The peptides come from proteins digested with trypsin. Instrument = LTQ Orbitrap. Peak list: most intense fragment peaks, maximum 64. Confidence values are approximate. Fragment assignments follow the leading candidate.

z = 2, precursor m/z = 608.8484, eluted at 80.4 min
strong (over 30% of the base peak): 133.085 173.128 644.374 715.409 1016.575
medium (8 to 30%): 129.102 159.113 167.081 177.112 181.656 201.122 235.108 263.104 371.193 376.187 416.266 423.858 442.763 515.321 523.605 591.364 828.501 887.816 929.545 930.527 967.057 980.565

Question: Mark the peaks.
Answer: 173.13 (a2) | 201.12 (b2) | 371.19 (b4-18) | 416.27 (y4) | 515.32 (y5) | 644.37 (y6) | 715.41 (y7) | 828.50 (y8) | 929.55 (y9) | 1016.58 (y10)

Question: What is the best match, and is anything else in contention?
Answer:
1) SLSTIAEVAVAR (99%)

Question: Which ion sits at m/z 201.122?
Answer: m/z 201.122 is assigned as b2, that is, the first 2 residues (SL), charge 1+.

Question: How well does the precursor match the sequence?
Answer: The theoretical value, m/z 608.8484, yields a relative error of 0.0 ppm.

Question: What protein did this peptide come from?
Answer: Auxin transport protein BIG (BIG, Q9SRU2), residues 3080 to 3091; it is shared, with other genes numbering 4.